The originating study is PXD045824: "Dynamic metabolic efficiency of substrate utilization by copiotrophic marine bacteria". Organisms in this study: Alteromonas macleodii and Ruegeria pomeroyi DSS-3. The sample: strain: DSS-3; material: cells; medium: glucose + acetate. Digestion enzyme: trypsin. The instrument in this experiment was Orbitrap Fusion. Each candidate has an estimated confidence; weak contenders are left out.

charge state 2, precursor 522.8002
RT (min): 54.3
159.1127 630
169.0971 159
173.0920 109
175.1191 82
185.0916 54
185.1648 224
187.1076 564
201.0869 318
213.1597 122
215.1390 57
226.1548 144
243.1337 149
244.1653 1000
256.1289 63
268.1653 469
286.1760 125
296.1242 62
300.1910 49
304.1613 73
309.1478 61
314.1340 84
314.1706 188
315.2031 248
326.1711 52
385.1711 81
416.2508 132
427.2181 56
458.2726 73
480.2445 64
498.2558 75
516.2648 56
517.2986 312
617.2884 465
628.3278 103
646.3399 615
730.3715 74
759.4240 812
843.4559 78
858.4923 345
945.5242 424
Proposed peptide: VSVLETTAPK
Confidence: almost certain, 99%
Modified residues: none | Elemental formula: C46H81N11O16 | Share of listed intensity explained: 77% | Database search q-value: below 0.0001 | Source protein: inorganic diphosphatase (ppaC, Q5LNQ6) | Protein positions: 216-225 | Taxon: Ruegeria pomeroyi | Observed mass: 1043.586 Da
Peak identities: y2 244.17; y3 315.20; y4 416.25; y5 517.30; y6 646.34; y7 759.42; y8 858.49; y9 945.52; b2 187.11; b3 286.18; y2-H2O 226.15; y6-H2O 628.33; b2-H2O 169.10; b3-H2O 268.17; a2 159.11; int(TA) 173.09; int(VL-CO) 185.16; int(VL) 213.16; int(LE-CO) 215.14; int(LE) 243.13; int(SVL) 300.19